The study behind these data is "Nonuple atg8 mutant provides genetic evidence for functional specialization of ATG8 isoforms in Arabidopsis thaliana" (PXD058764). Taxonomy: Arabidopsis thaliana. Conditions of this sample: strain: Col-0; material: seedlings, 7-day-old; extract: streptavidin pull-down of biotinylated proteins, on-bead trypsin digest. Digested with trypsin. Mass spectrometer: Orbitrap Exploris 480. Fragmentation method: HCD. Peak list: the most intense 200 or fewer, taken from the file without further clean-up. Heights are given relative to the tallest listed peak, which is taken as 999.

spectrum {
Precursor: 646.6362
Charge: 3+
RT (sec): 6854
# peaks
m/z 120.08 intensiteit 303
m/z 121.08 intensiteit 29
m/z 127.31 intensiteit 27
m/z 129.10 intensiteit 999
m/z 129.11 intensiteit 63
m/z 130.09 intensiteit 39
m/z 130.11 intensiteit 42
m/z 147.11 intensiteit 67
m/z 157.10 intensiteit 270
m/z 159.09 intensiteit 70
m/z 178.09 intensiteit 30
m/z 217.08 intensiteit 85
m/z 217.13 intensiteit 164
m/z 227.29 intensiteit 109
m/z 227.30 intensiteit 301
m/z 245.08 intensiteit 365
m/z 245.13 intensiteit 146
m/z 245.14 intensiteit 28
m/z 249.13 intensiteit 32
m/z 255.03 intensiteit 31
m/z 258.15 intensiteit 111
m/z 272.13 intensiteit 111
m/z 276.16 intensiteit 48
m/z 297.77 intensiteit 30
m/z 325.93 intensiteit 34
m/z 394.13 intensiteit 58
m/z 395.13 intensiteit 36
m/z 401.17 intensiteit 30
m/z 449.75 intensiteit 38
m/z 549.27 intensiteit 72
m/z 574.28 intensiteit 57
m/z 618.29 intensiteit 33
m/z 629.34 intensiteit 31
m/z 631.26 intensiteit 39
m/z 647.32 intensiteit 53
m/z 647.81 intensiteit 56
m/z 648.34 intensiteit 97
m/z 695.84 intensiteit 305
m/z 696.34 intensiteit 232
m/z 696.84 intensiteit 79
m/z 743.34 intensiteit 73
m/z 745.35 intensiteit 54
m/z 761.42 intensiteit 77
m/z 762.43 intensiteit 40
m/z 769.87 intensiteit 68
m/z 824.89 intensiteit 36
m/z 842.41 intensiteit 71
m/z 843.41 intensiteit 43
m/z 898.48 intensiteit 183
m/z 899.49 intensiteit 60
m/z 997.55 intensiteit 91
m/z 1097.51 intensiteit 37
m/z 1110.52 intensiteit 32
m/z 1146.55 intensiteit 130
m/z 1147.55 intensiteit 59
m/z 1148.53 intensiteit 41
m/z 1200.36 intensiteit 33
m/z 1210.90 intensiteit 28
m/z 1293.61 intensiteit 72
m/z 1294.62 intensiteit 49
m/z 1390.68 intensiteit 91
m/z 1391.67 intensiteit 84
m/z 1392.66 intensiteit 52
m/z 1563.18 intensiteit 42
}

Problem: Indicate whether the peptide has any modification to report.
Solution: Yes, it carries methylthio (MMTS) blocking on C8.

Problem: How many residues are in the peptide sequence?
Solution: Residue count: 16.

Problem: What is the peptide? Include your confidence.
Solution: GVDEFPFC[+45.9877]VHLVSWEK
Estimated probability: 0.99

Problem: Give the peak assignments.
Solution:
120.08: immonium F
121.08: immonium F isotope
129.10: a2
130.09: y1-NH3
130.11: a2 isotope
147.11: y1
157.10: b2
159.09: immonium W
217.08: int DE-CO
217.13: int FP-CO
245.08: int DE
245.13: int FP
258.15: y2-H2O
272.13: b3
276.16: y2
394.13: int PFC[+45.9877]
401.17: b4
449.75: y7 2+
549.27: y4
648.34: y5
695.84: y11 2+
696.34: y11 2+ isotope
696.84: y11 2+ 2nd isotope
743.34: int PFC[+45.9877]VHL
761.42: y6
762.43: y6 isotope
824.89: y13-H2O 2+
898.48: y7
899.49: y7 isotope
997.55: y8
1146.55: y9
1147.55: y9 isotope
1293.61: y10
1294.62: y10 isotope
1390.68: y11